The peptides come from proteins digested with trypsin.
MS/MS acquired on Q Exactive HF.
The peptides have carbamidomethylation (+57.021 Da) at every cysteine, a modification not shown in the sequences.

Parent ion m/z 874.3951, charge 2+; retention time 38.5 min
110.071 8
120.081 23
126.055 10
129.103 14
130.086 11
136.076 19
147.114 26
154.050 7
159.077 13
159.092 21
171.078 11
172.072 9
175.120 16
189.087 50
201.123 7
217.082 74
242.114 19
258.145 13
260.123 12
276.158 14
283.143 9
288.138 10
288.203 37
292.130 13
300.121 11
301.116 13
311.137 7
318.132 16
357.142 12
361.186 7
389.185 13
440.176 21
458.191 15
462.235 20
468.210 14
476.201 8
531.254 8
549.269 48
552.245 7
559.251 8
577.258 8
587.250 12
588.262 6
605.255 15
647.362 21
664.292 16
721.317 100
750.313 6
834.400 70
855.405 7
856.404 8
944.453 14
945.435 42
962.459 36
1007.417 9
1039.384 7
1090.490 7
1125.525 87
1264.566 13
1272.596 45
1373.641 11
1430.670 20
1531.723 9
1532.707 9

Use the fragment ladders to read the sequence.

The 2+ precursor at m/z 874.3951 corresponds to a neutral mass of 1746.776 Da.

From a start of water plus a proton (19.018), the y ions read from the C-terminal end:
y1 147.114: +128.096 = K
y2 276.158: +129.044 = E
y3 462.235: +186.077 = W
y4 549.269: +87.034 = S
y5 664.292: +115.023 = D
y6 721.317: +57.025 = G
y7 834.400: +113.083 = L/I
y8 962.459: +128.059 = Q
y9 1125.525: +163.066 = Y
y10 1272.596: +147.071 = F
y11 1373.641: +101.045 = T
y12 1430.670: +57.029 = G
y13 1531.723: +101.053 = T
Remainder from the last y ion to MH+: 216.06 = a gap that fits D + T, or E + S (order open)

b ladder as read from the N-terminus, with a proton (1.007) as the base:
b2 217.082: +216.075 = a gap that fits D + T, or E + S (order open)
b3 318.132: +101.050 = T
b5 476.201: +158.069 = a gap that fits A + S, or G + T (order open)

These singly charged ions give only part of the sequence: [216.075 Da]TGTFYQLGDSWEK. Each L may be isoleucine.

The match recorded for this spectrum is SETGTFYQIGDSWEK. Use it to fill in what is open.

- SE: calculated 216.075, observed 216.075
Total: 1746.774 Da calculated, 1746.776 Da from the precursor.

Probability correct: 99%
Fragment assignments: {"y1 +K": 147.11, "y2 +E": 276.16, "y3 +W": 462.24, "y4 +S": 549.27, "y5 +D": 664.29, "y6 +G": 721.32, "y7 +I": 834.40, "y8 +Q": 962.46, "y9 +Y": 1125.53, "y10 +F": 1272.60, "y11 +T": 1373.64, "y12 +G": 1430.67, "y13 +T": 1531.72, "b2 +SE": 217.08, "b3 +T": 318.13, "b5 +GT": 476.20, "y1-H2O": 129.10, "y1-NH3": 130.09, "y2-H2O": 258.15, "y4-H2O": 531.25, "y8-H2O": 944.45, "y8-NH3": 945.44, "b3-H2O": 300.12, "b4-H2O": 357.14, "b5-H2O": 458.19, "b6-H2O": 605.26, "a2": 189.09, "int(TG)": 159.08, "int(TGT-H2O)": 242.11, "int(TGT)": 260.12, "int(FY-CO)": 283.14, "int(YQ)": 292.13, "int(FY)": 311.14, "imm(F)": 120.08, "imm(Y)": 136.08, "imm(W)": 159.09}